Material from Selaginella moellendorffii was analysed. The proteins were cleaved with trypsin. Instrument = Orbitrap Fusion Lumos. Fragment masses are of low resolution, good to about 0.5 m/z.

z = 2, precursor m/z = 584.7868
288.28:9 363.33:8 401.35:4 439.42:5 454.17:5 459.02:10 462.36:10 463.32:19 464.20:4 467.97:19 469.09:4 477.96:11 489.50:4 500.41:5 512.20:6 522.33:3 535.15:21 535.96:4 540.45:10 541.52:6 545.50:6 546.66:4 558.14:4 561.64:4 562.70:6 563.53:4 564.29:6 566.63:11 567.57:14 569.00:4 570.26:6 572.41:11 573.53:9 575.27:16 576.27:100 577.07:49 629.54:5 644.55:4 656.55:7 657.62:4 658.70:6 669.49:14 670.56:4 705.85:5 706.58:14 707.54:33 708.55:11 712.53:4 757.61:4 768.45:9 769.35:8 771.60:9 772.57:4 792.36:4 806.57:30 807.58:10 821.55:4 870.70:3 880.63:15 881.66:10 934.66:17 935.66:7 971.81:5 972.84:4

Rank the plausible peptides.
#1 SFQVMLDNSK: confident

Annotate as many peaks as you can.
463.32 (y4) | 707.54 (y6) | 806.57 (y7) | 934.66 (y8) | 467.97 (y8(2+)) | 363.33 (b3) | 462.36 (b4) | 706.58 (b6) | 821.55 (b7) | 459.02 (y8-H2O(2+)) | 576.27 (p-H2O(2+)) | 464.20 (y4 M+1) | 708.55 (y6 M+1) | 807.58 (y7 M+1)